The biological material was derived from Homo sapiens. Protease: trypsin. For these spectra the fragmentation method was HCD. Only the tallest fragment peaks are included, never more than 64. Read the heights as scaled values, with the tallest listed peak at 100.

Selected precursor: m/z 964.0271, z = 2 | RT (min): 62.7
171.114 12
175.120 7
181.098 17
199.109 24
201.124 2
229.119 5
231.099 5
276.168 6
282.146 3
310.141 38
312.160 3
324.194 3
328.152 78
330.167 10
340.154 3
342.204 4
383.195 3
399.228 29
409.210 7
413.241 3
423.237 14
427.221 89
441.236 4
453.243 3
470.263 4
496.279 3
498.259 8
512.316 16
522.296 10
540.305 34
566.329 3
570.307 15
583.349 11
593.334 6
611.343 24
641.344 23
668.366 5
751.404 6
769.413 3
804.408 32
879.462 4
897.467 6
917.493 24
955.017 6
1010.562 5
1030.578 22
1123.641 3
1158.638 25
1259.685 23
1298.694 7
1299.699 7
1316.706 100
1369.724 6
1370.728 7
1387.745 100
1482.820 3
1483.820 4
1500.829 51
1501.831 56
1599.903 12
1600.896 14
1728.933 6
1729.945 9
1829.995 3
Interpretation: PTEVLAGTQLLYAFFTR [very high]
Mods: none | Molecular formula: C91H139N21O25 | Theoretical neutral mass: 1926.0251 Da | Mass error: +7.5 ppm | Intensity explained: 95% | Bonds covered: 16 of 16 | Source protein: Tribbles homolog 3 (TRIB3, Q96RU7) | Neutral mass: 1926.040 Da | Order taken from the database: none
Assigned peaks:
171.114 12 a_2
175.120 7 y_1
181.098 17 b_2-H2O
199.109 24 b_2
201.124 2 internal-EV-CO
229.119 5 internal-EV
231.099 5 internal-TE
276.168 6 y_2
282.146 3 unassigned
310.141 38 b_3-H2O
312.160 3 unassigned
324.194 3 internal-EVL-H2O
328.152 78 b_3
330.167 10 internal-TEV
340.154 3 unassigned
342.204 4 internal-EVL
383.195 3 unassigned
399.228 29 a_4
409.210 7 b_4-H2O
413.241 3 internal-EVLA
423.237 14 y_3
427.221 89 b_4
441.236 4 unassigned
453.243 3 unassigned
470.263 4 unassigned
496.279 3 unassigned
498.259 8 unassigned
512.316 16 unassigned
522.296 10 b_5-H2O
540.305 34 b_5
566.329 3 unassigned
570.307 15 y_4
583.349 11 a_6
593.334 6 b_6-H2O
611.343 24 b_6
641.344 23 y_5
668.366 5 b_7
751.404 6 b_8-H2O
769.413 3 b_8
804.408 32 y_6
879.462 4 b_9-H2O
897.467 6 b_9
917.493 24 y_7
955.017 6 parent-H2O^2+
1010.562 5 b_10
1030.578 22 y_8
1123.641 3 b_11
1158.638 25 y_9
1259.685 23 y_10
1298.694 7 y_11-H2O
1299.699 7 y_11-H2O 13C
1316.706 100 y_11
1369.724 6 y_12-H2O
1370.728 7 y_12-NH3
1387.745 100 y_12
1482.820 3 y_13-H2O
1483.820 4 y_13-H2O 13C
1500.829 51 y_13
1501.831 56 y_13 13C
1599.903 12 y_14
1600.896 14 y_14 13C
1728.933 6 y_15
1729.945 9 y_15 13C
1829.995 3 y_16